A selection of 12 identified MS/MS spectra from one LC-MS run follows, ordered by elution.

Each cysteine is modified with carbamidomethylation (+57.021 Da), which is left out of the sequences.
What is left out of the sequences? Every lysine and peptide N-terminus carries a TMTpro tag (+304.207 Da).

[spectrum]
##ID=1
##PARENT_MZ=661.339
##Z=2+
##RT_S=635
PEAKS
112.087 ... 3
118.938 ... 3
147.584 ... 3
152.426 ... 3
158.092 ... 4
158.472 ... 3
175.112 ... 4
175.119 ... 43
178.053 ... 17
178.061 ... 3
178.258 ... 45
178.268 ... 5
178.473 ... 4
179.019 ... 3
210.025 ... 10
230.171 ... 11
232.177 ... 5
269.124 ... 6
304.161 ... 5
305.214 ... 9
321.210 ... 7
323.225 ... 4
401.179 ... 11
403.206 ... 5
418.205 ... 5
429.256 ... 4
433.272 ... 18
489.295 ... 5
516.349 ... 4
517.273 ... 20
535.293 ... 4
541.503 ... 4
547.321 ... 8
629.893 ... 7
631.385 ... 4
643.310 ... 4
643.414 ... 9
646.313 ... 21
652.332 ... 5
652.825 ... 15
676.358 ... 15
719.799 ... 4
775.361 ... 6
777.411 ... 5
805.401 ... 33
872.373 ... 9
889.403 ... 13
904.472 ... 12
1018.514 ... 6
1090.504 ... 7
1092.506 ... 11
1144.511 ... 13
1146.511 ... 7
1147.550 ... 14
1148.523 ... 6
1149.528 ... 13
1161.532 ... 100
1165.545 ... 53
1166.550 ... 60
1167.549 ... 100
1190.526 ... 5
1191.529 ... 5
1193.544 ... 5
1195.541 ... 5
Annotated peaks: [(175.119, "y1 +R"), (304.161, "y2 +E"), (418.205, "y3 +N"), (517.273, "y4 +V"), (646.313, "y5 +E"), (775.361, "y6 +E"), (889.403, "y7 +N"), (433.272, "b1 +Q"), (547.321, "b2 +N"), (676.358, "b3 +E"), (805.401, "b4 +E"), (904.472, "b5 +V"), (1018.514, "b6 +N"), (1147.550, "b7 +E"), (158.092, "y1-NH3"), (401.179, "y3-NH3"), (872.373, "y7-NH3"), (777.411, "a4"), (652.332, "parent-H2O 2+"), (652.825, "parent-NH3 2+"), (112.087, "imm(R-NH3)"), (305.214, "tag ion")]
Top hit: QNEEVNER
Conf.: 99%
Next best: none close

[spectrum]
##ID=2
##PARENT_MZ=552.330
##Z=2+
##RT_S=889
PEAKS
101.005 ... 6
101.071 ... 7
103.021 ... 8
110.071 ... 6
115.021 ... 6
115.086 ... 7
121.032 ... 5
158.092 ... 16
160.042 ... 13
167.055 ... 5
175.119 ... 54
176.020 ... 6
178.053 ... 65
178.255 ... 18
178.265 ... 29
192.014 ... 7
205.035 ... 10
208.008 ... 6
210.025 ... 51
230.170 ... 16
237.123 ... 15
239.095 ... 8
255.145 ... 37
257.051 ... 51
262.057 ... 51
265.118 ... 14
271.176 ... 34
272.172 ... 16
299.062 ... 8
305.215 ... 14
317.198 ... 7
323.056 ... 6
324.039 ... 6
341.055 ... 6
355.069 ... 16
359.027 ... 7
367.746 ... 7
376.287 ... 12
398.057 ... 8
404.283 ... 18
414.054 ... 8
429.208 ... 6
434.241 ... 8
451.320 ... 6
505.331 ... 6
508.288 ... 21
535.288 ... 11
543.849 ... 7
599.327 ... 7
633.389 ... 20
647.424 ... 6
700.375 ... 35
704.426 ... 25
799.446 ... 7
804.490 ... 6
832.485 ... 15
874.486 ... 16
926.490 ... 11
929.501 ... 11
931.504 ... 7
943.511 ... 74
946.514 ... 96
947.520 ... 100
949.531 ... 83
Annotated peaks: [(175.119, "y1 +R"), (272.172, "y2 +P"), (599.327, "y6"), (700.375, "y7 +T"), (404.283, "b1 +V"), (505.331, "b2 +T"), (633.389, "b4 +AG"), (704.426, "b5 +A"), (832.485, "b6 +Q"), (158.092, "y1-NH3"), (255.145, "y2-NH3"), (376.287, "a1"), (804.490, "a6"), (101.071, "imm(Q)"), (305.215, "tag ion")]
Top hit: VTAGAQPR
Conf.: 99%
Next best: none close

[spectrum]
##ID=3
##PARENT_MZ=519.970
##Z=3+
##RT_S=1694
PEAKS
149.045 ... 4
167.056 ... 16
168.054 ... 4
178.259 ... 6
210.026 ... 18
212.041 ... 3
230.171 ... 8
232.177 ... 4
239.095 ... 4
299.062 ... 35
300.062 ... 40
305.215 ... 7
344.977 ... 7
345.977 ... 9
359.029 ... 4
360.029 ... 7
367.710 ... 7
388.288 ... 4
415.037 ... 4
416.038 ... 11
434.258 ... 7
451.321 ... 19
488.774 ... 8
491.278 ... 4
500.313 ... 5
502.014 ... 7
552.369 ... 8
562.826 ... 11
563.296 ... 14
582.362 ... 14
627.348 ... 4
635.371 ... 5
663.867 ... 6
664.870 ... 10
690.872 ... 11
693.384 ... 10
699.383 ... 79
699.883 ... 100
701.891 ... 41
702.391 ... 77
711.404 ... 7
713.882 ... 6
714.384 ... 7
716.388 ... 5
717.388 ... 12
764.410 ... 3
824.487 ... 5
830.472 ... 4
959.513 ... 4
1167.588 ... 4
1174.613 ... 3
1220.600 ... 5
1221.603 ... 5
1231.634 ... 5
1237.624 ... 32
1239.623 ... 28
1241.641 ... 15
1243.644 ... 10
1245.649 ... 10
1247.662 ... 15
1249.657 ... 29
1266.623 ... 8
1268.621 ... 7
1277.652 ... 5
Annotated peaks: [(451.321, "y1 +K"), (582.362, "y2 +M"), (711.404, "y3 +E"), (824.487, "y4 +L"), (562.826, "y7 2+ +GSR"), (434.258, "b1 +E"), (491.278, "b2 +G"), (367.710, "b4 2+ +SR"), (488.774, "b6 2+ +LE"), (717.388, "b4-NH3"), (830.472, "b5-NH3"), (959.513, "b6-NH3"), (305.215, "tag ion")]
Top hit: EGSRLEMK
Conf.: 90%
Next best: none close

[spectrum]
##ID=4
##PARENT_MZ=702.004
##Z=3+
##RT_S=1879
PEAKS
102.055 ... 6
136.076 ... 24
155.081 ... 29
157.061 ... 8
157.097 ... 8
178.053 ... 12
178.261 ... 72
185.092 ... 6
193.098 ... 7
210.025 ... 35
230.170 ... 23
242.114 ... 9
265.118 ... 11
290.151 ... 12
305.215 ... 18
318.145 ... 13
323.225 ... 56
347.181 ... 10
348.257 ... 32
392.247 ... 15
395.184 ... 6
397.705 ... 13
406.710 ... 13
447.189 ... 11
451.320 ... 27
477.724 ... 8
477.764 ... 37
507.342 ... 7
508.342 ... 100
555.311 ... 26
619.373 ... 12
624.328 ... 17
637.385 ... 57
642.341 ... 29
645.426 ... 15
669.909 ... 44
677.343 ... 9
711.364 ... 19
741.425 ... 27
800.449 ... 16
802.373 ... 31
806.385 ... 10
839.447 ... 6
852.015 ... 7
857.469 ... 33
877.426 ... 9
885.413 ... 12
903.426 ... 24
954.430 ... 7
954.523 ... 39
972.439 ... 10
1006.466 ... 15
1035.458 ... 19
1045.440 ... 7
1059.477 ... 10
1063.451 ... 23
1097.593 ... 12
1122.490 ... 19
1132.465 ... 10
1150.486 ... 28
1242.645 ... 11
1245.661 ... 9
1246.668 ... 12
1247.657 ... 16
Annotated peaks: [(451.320, "y1 +K"), (508.342, "y2 +G"), (637.385, "y3 +E"), (800.449, "y4 +Y"), (857.469, "y5 +G"), (954.523, "y6 +P"), (477.764, "y6 2+"), (392.247, "b1 +S"), (555.311, "b2 +Y"), (642.341, "b3 +S"), (802.373, "b4 +C"), (903.426, "b5 +T"), (1063.451, "b6 +C"), (1150.486, "b7 +S"), (619.373, "y3-H2O"), (624.328, "b3-H2O"), (885.413, "b5-H2O"), (1045.440, "b6-H2O"), (1132.465, "b7-H2O"), (1035.458, "a6"), (1122.490, "a7"), (155.081, "PG internal"), (157.097, "SP-CO internal"), (185.092, "SP internal"), (242.114, "SPG internal"), (318.145, "PGY internal"), (447.189, "PGYE internal"), (102.055, "imm(E)"), (136.076, "imm(Y)"), (305.215, "tag ion")]
Top hit: SYSCTCSPGYEGK
Conf.: 99%
Next best: none close

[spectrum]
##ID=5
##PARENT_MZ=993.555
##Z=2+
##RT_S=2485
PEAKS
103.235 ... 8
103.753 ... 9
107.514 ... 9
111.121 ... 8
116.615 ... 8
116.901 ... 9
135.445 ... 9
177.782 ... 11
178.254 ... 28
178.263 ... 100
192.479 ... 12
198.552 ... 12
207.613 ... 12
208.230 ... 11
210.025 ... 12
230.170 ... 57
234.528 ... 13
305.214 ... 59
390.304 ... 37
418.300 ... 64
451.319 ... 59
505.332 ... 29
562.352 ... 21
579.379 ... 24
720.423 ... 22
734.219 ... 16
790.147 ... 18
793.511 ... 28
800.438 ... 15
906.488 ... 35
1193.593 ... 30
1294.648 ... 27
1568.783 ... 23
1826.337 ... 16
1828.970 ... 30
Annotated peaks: [(451.319, "y1 +K"), (579.379, "y2 +Q"), (793.511, "y4 +TL"), (418.300, "b1 +I"), (505.332, "b2 +S"), (720.423, "b5 +TGG"), (906.488, "b7 +GE"), (1193.593, "b10 +TGE"), (1294.648, "b11 +T"), (562.352, "y2-NH3"), (390.304, "a1"), (305.214, "tag ion")]
Top hit: ISTGGGETGETLQK
Conf.: 99%
Next best: none close

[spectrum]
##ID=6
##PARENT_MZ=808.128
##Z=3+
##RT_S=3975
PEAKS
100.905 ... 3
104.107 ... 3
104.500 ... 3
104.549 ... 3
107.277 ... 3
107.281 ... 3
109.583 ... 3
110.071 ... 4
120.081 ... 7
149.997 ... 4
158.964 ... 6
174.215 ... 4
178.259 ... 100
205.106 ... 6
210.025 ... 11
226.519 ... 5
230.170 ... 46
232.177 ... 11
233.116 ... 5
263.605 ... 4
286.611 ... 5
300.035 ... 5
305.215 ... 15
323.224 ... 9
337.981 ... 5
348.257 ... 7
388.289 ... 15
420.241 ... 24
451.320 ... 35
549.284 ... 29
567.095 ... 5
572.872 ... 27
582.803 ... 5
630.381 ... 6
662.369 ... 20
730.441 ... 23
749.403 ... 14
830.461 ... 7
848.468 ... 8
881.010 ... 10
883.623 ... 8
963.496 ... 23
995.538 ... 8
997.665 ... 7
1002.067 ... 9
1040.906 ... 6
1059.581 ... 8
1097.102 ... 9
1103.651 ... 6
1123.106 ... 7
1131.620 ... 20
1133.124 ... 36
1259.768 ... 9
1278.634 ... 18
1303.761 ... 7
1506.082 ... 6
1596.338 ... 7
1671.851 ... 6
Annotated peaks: [(451.320, "y1 +K"), (883.623, "y2 +K"), (997.665, "y3 +N"), (572.872, "y4 2+ +F"), (1259.768, "y5 +D"), (630.381, "y5 2+"), (730.441, "y7 2+ +SL"), (881.010, "y10 2+ +SVD"), (1002.067, "y12 2+ +EI"), (420.241, "b1 +D"), (549.284, "b2 +E"), (662.369, "b3 +I"), (749.403, "b4 +S"), (848.468, "b5 +V"), (963.496, "b6 +D"), (1278.634, "b9 +SLD"), (830.461, "b5-H2O"), (120.081, "imm(F)"), (305.215, "tag ion")]
Top hit: DEISVDSLDFNKK
Conf.: 99%
Next best: none close

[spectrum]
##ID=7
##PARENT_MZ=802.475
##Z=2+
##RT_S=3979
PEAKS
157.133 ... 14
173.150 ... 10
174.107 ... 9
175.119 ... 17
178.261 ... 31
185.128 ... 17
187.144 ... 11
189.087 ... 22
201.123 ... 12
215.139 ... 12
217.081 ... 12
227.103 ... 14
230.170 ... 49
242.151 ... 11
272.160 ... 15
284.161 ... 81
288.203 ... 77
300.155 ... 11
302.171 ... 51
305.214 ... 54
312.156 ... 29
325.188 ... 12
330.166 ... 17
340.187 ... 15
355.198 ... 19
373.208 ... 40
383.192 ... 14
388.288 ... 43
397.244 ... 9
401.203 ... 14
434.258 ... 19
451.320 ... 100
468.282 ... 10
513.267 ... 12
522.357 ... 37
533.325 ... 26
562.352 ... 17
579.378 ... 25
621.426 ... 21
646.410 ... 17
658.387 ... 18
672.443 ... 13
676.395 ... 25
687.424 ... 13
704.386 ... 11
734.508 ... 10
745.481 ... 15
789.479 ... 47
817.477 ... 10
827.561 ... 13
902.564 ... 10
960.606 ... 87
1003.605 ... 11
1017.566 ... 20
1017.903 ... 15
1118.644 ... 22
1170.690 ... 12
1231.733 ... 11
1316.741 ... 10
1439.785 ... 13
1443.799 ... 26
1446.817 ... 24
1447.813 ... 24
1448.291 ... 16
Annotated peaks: [(175.119, "y1 +R"), (288.203, "y2 +L"), (1170.690, "y11"), (434.258, "b1 +E"), (533.325, "b2 +V"), (646.410, "b3 +L"), (745.481, "b4 +V"), (1316.741, "b10"), (305.214, "tag ion")]
Top hit: EVLVQGTIGDLR
Conf.: 90%
Next best: none close

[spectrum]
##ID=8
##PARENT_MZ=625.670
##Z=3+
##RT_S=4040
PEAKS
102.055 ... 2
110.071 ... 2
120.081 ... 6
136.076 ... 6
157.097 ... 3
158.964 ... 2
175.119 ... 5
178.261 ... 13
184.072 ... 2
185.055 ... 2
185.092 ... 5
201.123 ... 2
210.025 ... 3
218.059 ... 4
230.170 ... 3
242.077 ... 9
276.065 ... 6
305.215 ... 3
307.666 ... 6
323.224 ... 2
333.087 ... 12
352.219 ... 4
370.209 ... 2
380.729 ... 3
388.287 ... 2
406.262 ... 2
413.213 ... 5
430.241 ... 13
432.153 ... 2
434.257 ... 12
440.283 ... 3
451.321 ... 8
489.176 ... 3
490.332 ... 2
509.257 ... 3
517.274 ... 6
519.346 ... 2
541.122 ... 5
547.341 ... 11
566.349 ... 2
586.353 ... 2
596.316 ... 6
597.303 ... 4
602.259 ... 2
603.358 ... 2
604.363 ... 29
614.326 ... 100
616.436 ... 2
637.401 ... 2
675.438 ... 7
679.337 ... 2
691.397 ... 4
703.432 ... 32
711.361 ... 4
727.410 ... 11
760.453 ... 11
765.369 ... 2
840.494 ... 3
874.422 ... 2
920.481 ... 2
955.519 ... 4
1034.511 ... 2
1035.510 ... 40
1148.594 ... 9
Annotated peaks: [(175.119, "y1 +R"), (430.241, "y4 +PTG"), (517.274, "y5 +S"), (614.326, "y6 +P"), (307.666, "y6 2+"), (727.410, "y7 +L"), (840.494, "y8 +L"), (955.519, "y9 +D"), (434.257, "b1 +E"), (547.341, "b2 +I"), (604.363, "b3 +G"), (703.432, "b4 +V"), (760.453, "b5 +G"), (920.481, "b6 +C"), (1035.510, "b7 +D"), (1148.594, "b8 +L"), (413.213, "y4-NH3"), (596.316, "y6-H2O"), (597.303, "y6-NH3"), (586.353, "b3-H2O"), (406.262, "a1"), (519.346, "a2"), (675.438, "a4"), (157.097, "GV internal"), (185.092, "PS internal"), (218.059, "GC internal"), (276.065, "CD internal"), (333.087, "GCD internal"), (432.153, "VGCD internal"), (102.055, "imm(E)"), (305.215, "tag ion")]
Top hit: EIGVGCDLLPSPTGR
Conf.: 99%
Next best: none close

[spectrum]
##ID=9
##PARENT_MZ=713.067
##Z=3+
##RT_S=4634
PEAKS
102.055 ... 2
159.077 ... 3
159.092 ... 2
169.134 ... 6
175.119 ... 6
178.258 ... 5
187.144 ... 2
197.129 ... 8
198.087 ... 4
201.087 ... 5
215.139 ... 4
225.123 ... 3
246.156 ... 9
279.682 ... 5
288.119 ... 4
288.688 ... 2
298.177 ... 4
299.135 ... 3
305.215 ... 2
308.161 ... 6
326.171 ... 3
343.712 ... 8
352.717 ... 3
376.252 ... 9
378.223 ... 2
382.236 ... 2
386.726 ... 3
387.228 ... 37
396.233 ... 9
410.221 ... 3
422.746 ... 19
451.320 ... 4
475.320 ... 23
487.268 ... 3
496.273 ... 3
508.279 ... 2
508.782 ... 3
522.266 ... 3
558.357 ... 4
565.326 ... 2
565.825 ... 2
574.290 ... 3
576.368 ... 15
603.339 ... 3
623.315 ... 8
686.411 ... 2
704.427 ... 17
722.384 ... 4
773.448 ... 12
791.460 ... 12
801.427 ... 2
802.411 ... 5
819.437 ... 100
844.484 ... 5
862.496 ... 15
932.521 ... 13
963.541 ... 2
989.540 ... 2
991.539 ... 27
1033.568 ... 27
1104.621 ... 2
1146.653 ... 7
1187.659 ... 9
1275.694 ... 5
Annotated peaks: [(175.119, "y1 +R"), (246.156, "y2 +A"), (522.266, "y4 +FE"), (623.315, "y5 +T"), (722.384, "y6 +V"), (819.437, "y7 +P"), (410.221, "y7 2+"), (932.521, "y8 +I"), (1033.568, "y9 +T"), (1146.653, "y10 +I"), (1275.694, "y11 +E"), (376.252, "b1 +A"), (475.320, "b2 +V"), (576.368, "b3 +T"), (704.427, "b4 +Q"), (791.460, "b5 +S"), (862.496, "b6 +A"), (991.539, "b7 +E"), (1104.621, "b8 +I"), (801.427, "y7-H2O"), (802.411, "y7-NH3"), (508.279, "y9-H2O 2+"), (558.357, "b3-H2O"), (686.411, "b4-H2O"), (773.448, "b5-H2O"), (844.484, "b6-H2O"), (1187.659, "b9-H2O"), (963.541, "a7"), (159.077, "SA internal"), (169.134, "PV-CO internal"), (187.144, "IT-CO internal"), (197.129, "PV internal"), (201.087, "AE internal"), (215.139, "IT internal"), (288.119, "SAE internal"), (298.177, "PVT internal"), (574.290, "PVTFE internal"), (102.055, "imm(E)"), (305.215, "tag ion")]
Top hit: AVTQSAEITIPVTFEAR
Conf.: 99%
Next best: none close

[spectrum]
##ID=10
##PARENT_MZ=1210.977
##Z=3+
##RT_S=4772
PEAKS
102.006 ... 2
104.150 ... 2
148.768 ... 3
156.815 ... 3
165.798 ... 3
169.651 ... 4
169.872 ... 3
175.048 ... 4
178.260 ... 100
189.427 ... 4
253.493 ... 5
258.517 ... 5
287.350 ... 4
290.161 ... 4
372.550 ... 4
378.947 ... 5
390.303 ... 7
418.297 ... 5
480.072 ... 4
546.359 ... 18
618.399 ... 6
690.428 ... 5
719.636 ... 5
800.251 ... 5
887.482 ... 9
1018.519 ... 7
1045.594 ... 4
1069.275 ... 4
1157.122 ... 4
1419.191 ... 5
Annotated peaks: [(618.399, "y6 2+"), (690.428, "y8 2+ +SG"), (418.297, "b1 +I"), (546.359, "b2 +Q"), (887.482, "b5 +PED"), (1018.519, "b6 +M"), (390.303, "a1")]
Top hit: IQPEDMFVCDINEQDISGPPASKK
Conf.: 90%
Next best: none close

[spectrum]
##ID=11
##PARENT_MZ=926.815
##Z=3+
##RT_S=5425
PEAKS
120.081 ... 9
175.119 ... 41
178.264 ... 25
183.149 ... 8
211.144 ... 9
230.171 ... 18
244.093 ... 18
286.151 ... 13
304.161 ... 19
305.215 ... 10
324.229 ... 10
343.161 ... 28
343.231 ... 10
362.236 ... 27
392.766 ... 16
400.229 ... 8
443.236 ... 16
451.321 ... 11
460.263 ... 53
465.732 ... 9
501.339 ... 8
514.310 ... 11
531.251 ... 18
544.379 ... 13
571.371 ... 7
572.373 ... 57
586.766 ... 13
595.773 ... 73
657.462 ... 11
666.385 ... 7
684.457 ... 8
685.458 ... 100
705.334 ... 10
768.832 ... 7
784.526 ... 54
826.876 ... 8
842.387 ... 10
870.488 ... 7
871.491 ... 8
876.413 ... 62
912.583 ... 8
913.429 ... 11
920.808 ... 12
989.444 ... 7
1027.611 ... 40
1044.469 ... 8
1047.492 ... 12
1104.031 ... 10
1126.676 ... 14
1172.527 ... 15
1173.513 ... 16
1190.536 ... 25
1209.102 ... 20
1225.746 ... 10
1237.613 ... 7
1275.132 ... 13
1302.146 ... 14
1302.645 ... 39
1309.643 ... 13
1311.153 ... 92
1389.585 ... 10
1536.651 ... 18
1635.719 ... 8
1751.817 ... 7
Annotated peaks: [(175.119, "y1 +R"), (304.161, "y2 +E"), (460.263, "y3 +R"), (465.732, "y7 2+"), (531.251, "y8 2+ +M"), (1190.536, "y9 +E"), (595.773, "y9 2+"), (826.876, "y13 2+"), (1751.817, "y14 +V"), (876.413, "y14 2+"), (1047.492, "y17 2+ +VQD"), (1104.031, "y18 2+ +L"), (1209.102, "y20 2+ +PL"), (362.236, "b1 +G"), (572.373, "b3 +PL"), (685.458, "b4 +L"), (784.526, "b5 +V"), (912.583, "b6 +Q"), (1027.611, "b7 +D"), (1126.676, "b8 +V"), (1225.746, "b9 +V"), (286.151, "y2-H2O"), (443.236, "y3-NH3"), (705.334, "y5-NH3"), (842.387, "y6-NH3"), (913.429, "y7-NH3"), (1044.469, "y8-NH3"), (1172.527, "y9-H2O"), (1173.513, "y9-NH3"), (586.766, "y9-H2O 2+"), (1389.585, "y11-NH3"), (1536.651, "y12-NH3"), (768.832, "y12-NH3 2+"), (1635.719, "y13-NH3"), (989.444, "y16-NH3 2+"), (544.379, "a3"), (657.462, "a4"), (920.808, "parent-H2O 3+"), (183.149, "PL-CO internal"), (211.144, "PL internal"), (244.093, "QD internal"), (324.229, "PLL internal"), (343.161, "VQD internal"), (666.385, "PLLVQD internal"), (120.081, "imm(F)"), (305.215, "tag ion")]
Top hit: GPLLVQDVVFTDEMAHFDRER
Conf.: 99%
Next best: none close

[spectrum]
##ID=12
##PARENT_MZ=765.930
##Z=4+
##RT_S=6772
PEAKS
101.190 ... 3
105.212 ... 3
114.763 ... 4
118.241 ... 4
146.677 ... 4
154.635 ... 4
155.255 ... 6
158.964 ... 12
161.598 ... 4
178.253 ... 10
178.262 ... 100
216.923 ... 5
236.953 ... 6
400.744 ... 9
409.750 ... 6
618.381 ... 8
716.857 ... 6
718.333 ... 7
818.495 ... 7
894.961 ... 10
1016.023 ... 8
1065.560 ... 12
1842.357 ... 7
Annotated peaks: [(894.961, "y12 2+"), (1065.560, "y15 2+ +VEL"), (618.381, "b3 +EAI"), (818.495, "b5 +VT"), (1016.023, "b15 2+")]
Top hit: EAIVTLVELGDDWERTEVLHK
Conf.: 90%
Next best: none close

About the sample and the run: The sample was taken from Mus musculus. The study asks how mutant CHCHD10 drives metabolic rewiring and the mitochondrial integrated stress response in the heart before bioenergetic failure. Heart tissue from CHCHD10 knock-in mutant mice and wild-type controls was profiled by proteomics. Recorded for this sample: material: heart. Enzyme used for proteolysis: trypsin. Which instrument and fragmentation? Orbitrap Fusion Lumos and HCD.